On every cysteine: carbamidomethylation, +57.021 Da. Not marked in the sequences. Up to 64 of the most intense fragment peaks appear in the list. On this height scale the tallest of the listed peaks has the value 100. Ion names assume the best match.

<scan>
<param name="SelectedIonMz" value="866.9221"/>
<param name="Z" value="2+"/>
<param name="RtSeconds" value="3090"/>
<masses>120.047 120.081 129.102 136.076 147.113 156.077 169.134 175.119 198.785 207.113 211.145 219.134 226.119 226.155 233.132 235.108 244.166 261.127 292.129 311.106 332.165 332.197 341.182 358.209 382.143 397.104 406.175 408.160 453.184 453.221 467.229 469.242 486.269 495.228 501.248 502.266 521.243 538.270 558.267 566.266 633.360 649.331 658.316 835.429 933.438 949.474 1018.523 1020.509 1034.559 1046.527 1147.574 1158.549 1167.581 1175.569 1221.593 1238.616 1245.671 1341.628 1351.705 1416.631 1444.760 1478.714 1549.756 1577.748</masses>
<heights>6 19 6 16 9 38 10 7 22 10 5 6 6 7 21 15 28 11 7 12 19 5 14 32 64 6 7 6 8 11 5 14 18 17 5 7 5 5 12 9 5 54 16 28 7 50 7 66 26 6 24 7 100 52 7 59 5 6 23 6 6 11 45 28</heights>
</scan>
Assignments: y10 (1167.581), y9 (1020.509), b3 (382.143), y11 (1238.616), y5 (649.331), y8 (949.474), y3 (358.209), y2 (244.166), y7 (835.429), y12 (1351.705), M[+15.9949]I-CO internal (233.132), imm. F (120.081), M[+15.9949]IA internal (332.165), y4 (486.269), b4 (495.228), imm. Y (136.076), b2 (235.108), y3-NH3 (341.182), y4-NH3 (469.242), YM[+15.9949] internal (311.106), M[+15.9949]I internal (261.127), a2 (207.113), y1 (147.113), b5 (566.266), y11-NH3 (1221.593), YQ internal (292.129), YQN internal (406.175), y2-H2O (226.155), b5-CH4SO (502.266), y1-H2O (129.102), IAF internal (332.197), a5 (538.270)
Candidate: AYM[+15.9949]IAFANSVYQNPK
ID confidence: secure
Competing matches: none found
Formula: C79H117N19O23S
Calculated monoisotopic mass: 1731.8290 Da
Precursor mass error: +0.3 ppm
Explained intensity: 65%
Bond coverage: 12 of 14
Stretches of unproven order: A1-Y2, S9-V10

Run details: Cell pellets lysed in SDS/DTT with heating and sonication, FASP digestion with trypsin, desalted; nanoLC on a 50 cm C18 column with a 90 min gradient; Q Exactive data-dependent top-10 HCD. Conditions of this sample: organism: Treponema phagedenis; material: cell pellet. The proteins had been digested by trypsin. The mass spectrometer was Q Exactive.